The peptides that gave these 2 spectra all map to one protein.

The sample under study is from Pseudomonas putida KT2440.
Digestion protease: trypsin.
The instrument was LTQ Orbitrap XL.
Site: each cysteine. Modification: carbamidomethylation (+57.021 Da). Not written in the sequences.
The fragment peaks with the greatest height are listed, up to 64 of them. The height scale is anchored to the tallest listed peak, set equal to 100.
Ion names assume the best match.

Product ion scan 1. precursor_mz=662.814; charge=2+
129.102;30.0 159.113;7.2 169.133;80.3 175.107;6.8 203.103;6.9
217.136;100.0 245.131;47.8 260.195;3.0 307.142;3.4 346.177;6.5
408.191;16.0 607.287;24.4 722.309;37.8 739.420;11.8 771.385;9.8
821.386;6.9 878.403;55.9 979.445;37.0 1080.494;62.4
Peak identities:
  307.142 y2 +CK
  408.191 y3 +T
  607.287 y5 +AQ
  722.309 y6 +D
  821.386 y7 +V
  878.403 y8 +G
  979.445 y9 +T
  1080.494 y10 +T
  245.131 b2 +LM
  346.177 b3 +T
  129.102 y1-H2O
  217.136 a2
  175.107 int. TT-CO
  203.103 int. TT
ID: LMTTGVDAQTCK
Match probability: 99%

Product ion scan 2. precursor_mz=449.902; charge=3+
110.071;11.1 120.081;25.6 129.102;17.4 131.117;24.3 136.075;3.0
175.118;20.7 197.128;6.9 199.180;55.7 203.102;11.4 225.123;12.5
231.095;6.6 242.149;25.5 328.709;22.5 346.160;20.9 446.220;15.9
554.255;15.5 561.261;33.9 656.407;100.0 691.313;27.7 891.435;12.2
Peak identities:
  175.118 y1 +R
  554.255 y4 +DYT
  691.313 y5 +H
  346.160 y5 2+
  891.435 y7 +SL
  446.220 y7 2+
  561.261 y9 2+ +TE
  199.180 a2
  203.102 int. TE-CO
  231.095 int. TE
  110.071 imm H
  136.075 imm Y
ID: LITESLHDYTR
Match probability: 99%

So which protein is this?
Type I restriction enzyme EcoAI R protein (hsdR, Q88DS9).

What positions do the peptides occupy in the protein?
LMTTGVDAQTCK (487-498), LITESLHDYTR (624-634).

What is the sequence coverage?
23 of its 787 residues (3%).